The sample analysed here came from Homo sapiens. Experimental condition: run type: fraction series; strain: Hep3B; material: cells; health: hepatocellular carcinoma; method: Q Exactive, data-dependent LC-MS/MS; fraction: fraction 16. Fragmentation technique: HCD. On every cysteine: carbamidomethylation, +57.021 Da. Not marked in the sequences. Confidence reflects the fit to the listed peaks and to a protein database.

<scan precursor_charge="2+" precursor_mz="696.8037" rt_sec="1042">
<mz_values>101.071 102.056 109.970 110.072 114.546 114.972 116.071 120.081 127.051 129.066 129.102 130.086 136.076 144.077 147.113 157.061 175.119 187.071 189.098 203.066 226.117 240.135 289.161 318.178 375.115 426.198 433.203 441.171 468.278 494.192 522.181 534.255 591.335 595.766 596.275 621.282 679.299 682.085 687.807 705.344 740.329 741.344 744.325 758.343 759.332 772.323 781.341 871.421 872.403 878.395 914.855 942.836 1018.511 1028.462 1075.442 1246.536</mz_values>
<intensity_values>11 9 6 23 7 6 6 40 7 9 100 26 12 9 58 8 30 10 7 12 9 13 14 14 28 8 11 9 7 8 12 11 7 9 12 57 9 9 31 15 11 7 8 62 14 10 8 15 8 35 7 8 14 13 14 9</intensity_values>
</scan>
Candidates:
* SDGDFLHSTN(deam)GNK (high)
Modifications: deamidation on N10; Formula: C57H85N17O24; Mass error: -1.8 ppm; Backbone bonds with an ion: 9 of 12; Protein: Ceramide transfer protein (CERT1, Q9Y5P4); Protein positions: 212-224
Peak annotations:
m/z 110.072: immonium H
m/z 120.081: immonium F
m/z 129.102: y1-18
m/z 130.086: y1-17
m/z 147.113: y1
m/z 203.066: b2
m/z 318.178: y3
m/z 375.115: b4
m/z 433.203: y4
m/z 441.171: int. HSTN(deam)
m/z 522.181: b5
m/z 534.255: y5
m/z 595.766: y11^2
m/z 621.282: y6
m/z 687.807: p-18^2
m/z 740.329: y7-18
m/z 758.343: y7
m/z 772.323: b7
m/z 871.421: y8
m/z 1018.511: y9
m/z 1075.442: b10